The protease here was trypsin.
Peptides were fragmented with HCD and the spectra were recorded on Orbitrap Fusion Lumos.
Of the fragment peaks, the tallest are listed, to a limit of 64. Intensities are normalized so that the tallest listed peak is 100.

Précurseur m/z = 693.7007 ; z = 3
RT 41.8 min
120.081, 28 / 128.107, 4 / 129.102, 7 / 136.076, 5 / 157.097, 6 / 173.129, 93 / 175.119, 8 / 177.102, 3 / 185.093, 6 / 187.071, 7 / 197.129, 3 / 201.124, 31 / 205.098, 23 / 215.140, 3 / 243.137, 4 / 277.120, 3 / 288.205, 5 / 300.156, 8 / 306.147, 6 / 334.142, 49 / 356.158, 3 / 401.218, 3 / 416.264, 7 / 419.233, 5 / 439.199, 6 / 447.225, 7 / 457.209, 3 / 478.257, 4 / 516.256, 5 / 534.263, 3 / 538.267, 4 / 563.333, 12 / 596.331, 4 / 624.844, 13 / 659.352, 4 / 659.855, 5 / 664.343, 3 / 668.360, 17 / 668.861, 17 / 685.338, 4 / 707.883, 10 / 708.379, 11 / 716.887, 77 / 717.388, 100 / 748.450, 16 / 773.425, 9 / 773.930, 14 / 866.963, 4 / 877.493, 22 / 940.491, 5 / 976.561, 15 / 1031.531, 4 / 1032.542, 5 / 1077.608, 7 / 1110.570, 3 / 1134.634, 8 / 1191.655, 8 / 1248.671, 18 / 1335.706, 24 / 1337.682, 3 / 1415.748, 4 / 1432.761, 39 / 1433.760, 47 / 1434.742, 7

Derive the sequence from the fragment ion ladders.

Precursor m/z 693.7007 at 3+ works out to 2078.080 Da neutral mass.

Reading from the C-terminal end, the y series starts at water plus a proton (19.018):
y1 175.119: +156.101 = R
y2 288.205: +113.086 = L/I
y3 416.264: +128.059 = Q
y4 563.333: +147.069 = F
y5 748.450: +185.117 = K(+57.02)
y6 877.493: +129.043 = E
y7 976.561: +99.068 = V
y8 1077.608: +101.047 = T
y9 1134.634: +57.026 = G
y10 1191.655: +57.021 = G
y11 1248.671: +57.016 = G
y12 1335.706: +87.035 = S
y13 1432.761: +97.055 = P
Final y -> MH+: 646.33 = an unread stretch

b ladder (N-terminus first), start = proton (1.007):
b2 201.124: +200.117 = possibly L/I + S, or T + V
b ion 534.263: +333.139 = possibly F + W

Joining the ladders at b 534.263 and y 1432.761: 113.07 = L/I

So far the sequence reads [200.117 Da][333.139 Da]LPSGGGTVEK[Carbamidomethyl]FQLR, with masses in place of the unread parts. I and L are not distinguished.

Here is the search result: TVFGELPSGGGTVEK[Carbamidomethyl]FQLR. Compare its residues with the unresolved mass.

200.117: TV, 200.116 by calculation
333.139: FGE, 333.132 by calculation
Its calculated mass is 2078.080 Da, and the precursor gives 2078.080.

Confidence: probable, 90%
Peaks accounted for: 120.081 = immonium F | 157.097 = internal PS-CO | 173.129 = a2+ | 175.119 = y1+ | 177.102 = internal FG-CO | 185.093 = internal PS | 187.071 = internal GE | 201.124 = b2+ | 205.098 = internal FG | 215.140 = internal EL-CO | 243.137 = internal EL | 288.205 = y2+ | 300.156 = internal GEL | 334.142 = internal FGE | 356.158 = internal PSGGG | 416.264 = y3+ | 447.225 = internal FGEL | 457.209 = internal PSGGGT | 534.263 = b5+ | 563.333 = y4+ | 596.331 = y10++ | 624.844 = y11++ | 659.352 = y12-H2O++ | 659.855 = y12-H2O++ isotope | 668.360 = y12++ | 668.861 = y12++ isotope | 707.883 = y13-H2O++ | 708.379 = y13-NH3++ | 716.887 = y13++ | 717.388 = y13++ isotope | 748.450 = y5+ | 773.425 = y14++ | 773.930 = y14++ isotope | 877.493 = y6+ | 976.561 = y7+ | 1077.608 = y8+ | 1134.634 = y9+ | 1191.655 = y10+ | 1248.671 = y11+ | 1335.706 = y12+ | 1415.748 = y13-NH3+ | 1432.761 = y13+ | 1433.760 = y13+ isotope